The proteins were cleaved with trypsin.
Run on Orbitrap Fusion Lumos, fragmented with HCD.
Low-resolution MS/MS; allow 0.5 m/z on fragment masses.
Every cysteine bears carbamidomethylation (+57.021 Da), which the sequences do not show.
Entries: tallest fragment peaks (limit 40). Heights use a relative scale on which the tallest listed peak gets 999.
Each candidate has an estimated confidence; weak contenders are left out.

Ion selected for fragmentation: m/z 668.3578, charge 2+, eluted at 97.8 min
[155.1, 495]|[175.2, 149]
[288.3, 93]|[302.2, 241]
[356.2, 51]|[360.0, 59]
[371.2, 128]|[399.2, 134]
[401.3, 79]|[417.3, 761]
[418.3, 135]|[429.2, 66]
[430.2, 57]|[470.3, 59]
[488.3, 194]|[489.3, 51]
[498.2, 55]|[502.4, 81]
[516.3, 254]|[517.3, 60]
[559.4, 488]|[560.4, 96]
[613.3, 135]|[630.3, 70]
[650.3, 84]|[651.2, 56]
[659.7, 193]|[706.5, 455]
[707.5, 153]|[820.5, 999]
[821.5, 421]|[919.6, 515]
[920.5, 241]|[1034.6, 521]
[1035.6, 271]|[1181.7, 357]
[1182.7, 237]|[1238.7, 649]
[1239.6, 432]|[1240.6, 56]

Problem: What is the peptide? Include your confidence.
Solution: PGFDVNFGTILR, 99%

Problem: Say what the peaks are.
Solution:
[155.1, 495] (b_2)|[175.2, 149] (y_1)
[288.3, 93] (y_2)|[302.2, 241] (b_3)
[356.2, 51] (?)|[360.0, 59] (?)
[371.2, 128] (?)|[399.2, 134] (b_4-H2O)
[401.3, 79] (y_3)|[417.3, 761] (b_4)
[418.3, 135] (b_4 13C)|[429.2, 66] (?)
[430.2, 57] (?)|[470.3, 59] (?)
[488.3, 194] (a_5)|[489.3, 51] (?)
[498.2, 55] (b_5-H2O)|[502.4, 81] (y_4)
[516.3, 254] (b_5)|[517.3, 60] (b_5 13C)
[559.4, 488] (y_5)|[560.4, 96] (y_5 13C)
[613.3, 135] (b_6-NH3)|[630.3, 70] (b_6)
[650.3, 84] (?)|[651.2, 56] (?)
[659.7, 193] (precursor-H2O++)|[706.5, 455] (y_6)
[707.5, 153] (y_6 13C)|[820.5, 999] (y_7)
[821.5, 421] (y_7 13C)|[919.6, 515] (y_8)
[920.5, 241] (y_8 13C)|[1034.6, 521] (y_9)
[1035.6, 271] (y_9 13C)|[1181.7, 357] (y_10)
[1182.7, 237] (y_10 13C)|[1238.7, 649] (y_11)
[1239.6, 432] (y_11 13C)|[1240.6, 56] (?)

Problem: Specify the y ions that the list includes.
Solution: y1, y2, y3, y4, y5, y6, y7, y8, y9, y10 and y11.

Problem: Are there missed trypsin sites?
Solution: The peptide contains none.

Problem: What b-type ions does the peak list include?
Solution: b2, b3, b4, b5 and b6.